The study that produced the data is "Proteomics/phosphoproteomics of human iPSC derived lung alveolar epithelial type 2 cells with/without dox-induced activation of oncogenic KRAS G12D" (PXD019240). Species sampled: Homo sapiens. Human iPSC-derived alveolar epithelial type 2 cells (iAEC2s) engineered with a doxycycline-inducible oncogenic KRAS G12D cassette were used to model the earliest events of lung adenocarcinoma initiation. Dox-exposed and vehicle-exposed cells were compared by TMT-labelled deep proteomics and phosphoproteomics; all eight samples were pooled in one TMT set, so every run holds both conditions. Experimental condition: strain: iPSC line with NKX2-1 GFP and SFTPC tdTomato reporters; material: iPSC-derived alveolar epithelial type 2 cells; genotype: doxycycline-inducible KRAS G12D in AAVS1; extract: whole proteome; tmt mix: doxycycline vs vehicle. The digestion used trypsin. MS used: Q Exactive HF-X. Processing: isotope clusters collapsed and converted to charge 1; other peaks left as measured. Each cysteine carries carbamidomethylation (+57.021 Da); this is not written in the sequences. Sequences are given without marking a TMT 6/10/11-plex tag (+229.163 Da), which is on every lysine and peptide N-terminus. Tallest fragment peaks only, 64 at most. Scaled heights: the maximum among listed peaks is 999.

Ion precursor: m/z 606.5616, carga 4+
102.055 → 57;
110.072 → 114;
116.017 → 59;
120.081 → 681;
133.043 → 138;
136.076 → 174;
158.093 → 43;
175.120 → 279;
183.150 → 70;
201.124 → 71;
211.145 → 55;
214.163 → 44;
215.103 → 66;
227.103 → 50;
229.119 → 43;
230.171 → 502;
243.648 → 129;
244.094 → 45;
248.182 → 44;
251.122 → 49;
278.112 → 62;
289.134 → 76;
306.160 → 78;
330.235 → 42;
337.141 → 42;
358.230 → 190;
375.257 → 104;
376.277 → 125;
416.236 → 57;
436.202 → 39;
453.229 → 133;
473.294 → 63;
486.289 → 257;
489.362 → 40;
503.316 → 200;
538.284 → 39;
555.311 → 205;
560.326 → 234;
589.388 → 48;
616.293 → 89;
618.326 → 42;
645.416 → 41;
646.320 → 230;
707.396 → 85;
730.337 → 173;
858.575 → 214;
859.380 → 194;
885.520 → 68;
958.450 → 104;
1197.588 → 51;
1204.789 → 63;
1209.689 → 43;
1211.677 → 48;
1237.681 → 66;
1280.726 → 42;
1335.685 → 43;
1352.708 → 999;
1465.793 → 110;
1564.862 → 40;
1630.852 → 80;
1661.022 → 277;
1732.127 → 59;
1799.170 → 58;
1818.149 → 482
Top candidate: QQCFSKDIVENYFMR, probability 99%
Monoisotopic mass: 2422.2179 Da; Mass error: -0.3 ppm; Backbone bonds with an ion: 13 of 14; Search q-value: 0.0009; Observed mass: 2422.217 Da
Peak annotations:
175.120 y1
306.160 y2
453.229 y3
616.293 y4
730.337 y5
859.380 y6
958.450 y7
1630.852 y11
358.230 b1
486.289 b2
646.320 b3
1237.681 b6
1352.708 b7
1465.793 b8
1564.862 b9
158.093 y1-NH3
289.134 y2-NH3
436.202 y3-NH3
1335.685 b7-NH3
330.235 a1
618.326 a3
1209.689 a6
201.124 internal-DI-CO
229.119 internal-DI
244.094 internal-EN
473.294 internal-KD
560.326 internal-SKD
707.396 internal-FSKD
102.055 imm E
120.081 imm F
133.043 imm C(cam)
136.076 imm Y
230.171 cleaved tag